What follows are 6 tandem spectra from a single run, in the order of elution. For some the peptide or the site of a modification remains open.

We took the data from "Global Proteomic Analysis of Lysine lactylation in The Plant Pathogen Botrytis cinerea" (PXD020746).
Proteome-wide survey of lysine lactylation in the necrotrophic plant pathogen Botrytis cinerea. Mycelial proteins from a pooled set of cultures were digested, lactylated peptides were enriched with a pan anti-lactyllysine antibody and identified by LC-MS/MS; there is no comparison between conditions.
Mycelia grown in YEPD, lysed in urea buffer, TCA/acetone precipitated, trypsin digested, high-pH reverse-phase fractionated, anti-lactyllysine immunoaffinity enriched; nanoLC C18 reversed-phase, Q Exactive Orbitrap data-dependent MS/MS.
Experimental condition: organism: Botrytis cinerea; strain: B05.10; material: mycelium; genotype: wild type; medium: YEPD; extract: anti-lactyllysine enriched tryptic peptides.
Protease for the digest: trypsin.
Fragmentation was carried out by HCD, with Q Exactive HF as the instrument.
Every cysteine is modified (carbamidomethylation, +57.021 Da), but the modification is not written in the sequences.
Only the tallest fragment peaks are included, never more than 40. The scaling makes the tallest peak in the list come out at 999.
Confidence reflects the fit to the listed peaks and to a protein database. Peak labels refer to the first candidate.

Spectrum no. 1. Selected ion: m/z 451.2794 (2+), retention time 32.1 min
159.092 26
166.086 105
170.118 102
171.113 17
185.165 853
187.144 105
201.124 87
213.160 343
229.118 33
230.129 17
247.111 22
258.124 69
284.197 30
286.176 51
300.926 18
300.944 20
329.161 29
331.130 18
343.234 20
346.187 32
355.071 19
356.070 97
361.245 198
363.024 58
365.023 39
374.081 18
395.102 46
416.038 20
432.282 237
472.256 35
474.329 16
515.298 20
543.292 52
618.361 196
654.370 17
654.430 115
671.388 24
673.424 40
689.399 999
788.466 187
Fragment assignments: {"imm. W": 159.092, "internal VA": 171.113, "a2": 185.165, "b2": 213.160, "internal AW-CO": 230.129, "internal AW": 258.124, "b3": 284.197, "internal AK[hydroxyisobutyryl]": 286.176, "internal AWA": 329.161, "y2-H2O": 343.234, "y2": 361.245, "y3": 432.282, "internal WAK[hydroxyisobutyryl]": 472.256, "internal AWAK[hydroxyisobutyryl]": 543.292, "y4": 618.361, "y5": 689.399, "y6": 788.466}
Proposed peptide: IVAWAK[hydroxyisobutyryl]K
ID confidence: good, 85%
Other contenders: nothing close
PTMs: hydroxyisobutyrylation on K6 | Molecular formula: C44H72N10O10

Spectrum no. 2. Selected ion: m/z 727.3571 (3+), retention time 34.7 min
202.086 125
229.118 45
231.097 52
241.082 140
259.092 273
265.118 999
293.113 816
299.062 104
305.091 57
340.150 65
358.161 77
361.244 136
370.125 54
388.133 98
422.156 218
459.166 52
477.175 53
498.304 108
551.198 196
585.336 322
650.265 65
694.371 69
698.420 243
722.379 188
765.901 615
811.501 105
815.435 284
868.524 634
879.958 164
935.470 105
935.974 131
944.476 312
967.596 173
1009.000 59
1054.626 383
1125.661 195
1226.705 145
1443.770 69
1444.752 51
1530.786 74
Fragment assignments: {"internal EV": 229.118, "internal EE-CO": 231.097, "internal EE-H2O": 241.082, "internal EE": 259.092, "a2": 265.118, "b2": 293.113, "internal SGC": 305.091, "internal EEV-H2O": 340.150, "internal EEV": 358.161, "y2": 361.244, "internal EEE-H2O": 370.125, "internal EEE": 388.133, "b3": 422.156, "y3": 498.304, "b4": 551.198, "y4": 585.336, "b5": 650.265, "y5": 698.420, "y13(2+)": 722.379, "y14(2+)": 765.901, "y6": 811.501, "y15(2+)": 815.435, "y7": 868.524, "y16(2+)": 879.958, "y17-H2O(2+)": 935.470, "y17-H2O(2+) iso1": 935.974, "y17(2+)": 944.476, "y8": 967.596, "y18(2+)": 1009.000, "y9": 1054.626, "y10": 1125.661, "y11": 1226.705, "y13": 1443.770, "y14": 1530.786}
Proposed peptide: YEEEVSGCTASVGIISHK[hydroxyisobutyryl]K
ID confidence: good, 90%
Other contenders: nothing close
PTMs: hydroxyisobutyrylation on K18 | Molecular formula: C93H150N24O34S

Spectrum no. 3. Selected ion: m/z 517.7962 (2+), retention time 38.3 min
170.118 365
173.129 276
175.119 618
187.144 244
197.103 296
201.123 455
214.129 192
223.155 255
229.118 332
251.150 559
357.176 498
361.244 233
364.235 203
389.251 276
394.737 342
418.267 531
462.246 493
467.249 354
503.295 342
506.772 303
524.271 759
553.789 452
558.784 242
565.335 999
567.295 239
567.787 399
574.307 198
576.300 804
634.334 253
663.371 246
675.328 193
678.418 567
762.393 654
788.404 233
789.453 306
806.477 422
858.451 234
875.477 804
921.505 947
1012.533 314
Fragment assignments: {"a2": 201.123, "b2": 229.118, "b3": 357.176, "y2": 361.244, "y3": 418.267, "y4": 565.335, "y5": 678.418, "y6-NH3": 789.453, "y6": 806.477, "y7": 921.505}
Proposed peptide: IDQLFGK[hydroxyisobutyryl]K
ID confidence: good, 90%
Other contenders: nothing close
PTMs: hydroxyisobutyrylation on K7 | Molecular formula: C48H79N11O14

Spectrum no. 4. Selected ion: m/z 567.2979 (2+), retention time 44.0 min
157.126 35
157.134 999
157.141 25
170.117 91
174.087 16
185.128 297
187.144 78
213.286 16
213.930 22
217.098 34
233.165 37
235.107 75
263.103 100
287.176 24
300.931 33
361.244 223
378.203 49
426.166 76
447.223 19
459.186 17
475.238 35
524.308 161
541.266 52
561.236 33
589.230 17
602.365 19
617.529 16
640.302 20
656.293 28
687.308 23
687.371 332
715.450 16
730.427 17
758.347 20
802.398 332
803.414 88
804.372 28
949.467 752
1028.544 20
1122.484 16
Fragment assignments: {"a2": 157.134, "b2": 185.128, "internal FD-CO": 235.107, "internal FD": 263.103, "y2": 361.244, "internal YK[hydroxyisobutyryl]": 378.203, "internal FDY": 426.166, "b4": 447.223, "y6(2+)": 475.238, "y3": 524.308, "internal YYK[hydroxyisobutyryl]": 541.266, "internal FDYY": 589.230, "internal DYYK[hydroxyisobutyryl]": 656.293, "y4": 687.371, "y5": 802.398, "y6": 949.467}
Proposed peptide: AIFDYYK[hydroxyisobutyryl]K
ID confidence: fair, 80%
Other contenders: AIFDYYKK[hydroxyisobutyryl] (speculative, 5%)
The peaks do not settle the modification site.

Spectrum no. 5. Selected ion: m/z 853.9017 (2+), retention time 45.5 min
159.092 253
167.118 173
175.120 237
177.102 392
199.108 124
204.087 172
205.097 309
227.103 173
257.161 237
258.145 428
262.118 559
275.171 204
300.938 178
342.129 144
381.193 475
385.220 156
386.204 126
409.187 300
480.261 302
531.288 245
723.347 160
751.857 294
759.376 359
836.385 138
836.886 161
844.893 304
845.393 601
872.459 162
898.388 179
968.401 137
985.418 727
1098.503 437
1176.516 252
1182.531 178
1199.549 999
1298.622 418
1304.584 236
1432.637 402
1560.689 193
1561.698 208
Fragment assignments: {"a2": 177.102, "b2": 205.097, "y2-H2O": 257.161, "y2-NH3": 258.145, "b3": 262.118, "y2": 275.171, "a4": 381.193, "y3-H2O": 385.220, "y3-NH3": 386.204, "b4": 409.187, "y4": 531.288, "y12(2+)": 723.347, "y13(2+)": 751.857, "p-H2O(2+)": 844.893, "p-NH3(2+)": 845.393, "y7": 898.388, "y8": 985.418, "y9": 1098.503, "b11": 1176.516, "y10-NH3": 1182.531, "y10": 1199.549, "y11": 1298.622, "b12": 1304.584, "b13": 1432.637, "b14": 1560.689, "b14 iso1": 1561.698}
Proposed peptide: GFGFVTLSSEEQQQK, carrying a sodium ion in place of a proton (+21.982 Da) at an undetermined site
ID confidence: good, 90%
Other contenders: nothing close

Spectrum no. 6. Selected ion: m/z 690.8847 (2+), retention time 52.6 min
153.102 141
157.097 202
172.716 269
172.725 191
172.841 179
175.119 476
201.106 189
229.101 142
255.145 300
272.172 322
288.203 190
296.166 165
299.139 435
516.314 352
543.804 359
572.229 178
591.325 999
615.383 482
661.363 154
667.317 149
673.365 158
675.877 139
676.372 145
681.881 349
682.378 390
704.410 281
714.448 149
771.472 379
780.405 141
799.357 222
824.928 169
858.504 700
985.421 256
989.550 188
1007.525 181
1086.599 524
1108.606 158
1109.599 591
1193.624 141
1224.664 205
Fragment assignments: {"y1": 175.119, "y2-NH3": 255.145, "y2": 272.172, "b4": 591.325, "y6": 676.372, "p-NH3(2+)": 681.881, "p-NH3(2+) iso1": 682.378, "b5": 704.410, "b9": 1108.606}
Proposed peptide: MFRRIAYVAPR picked at isotope +1
ID confidence: speculative, 35%
Other contenders: nothing close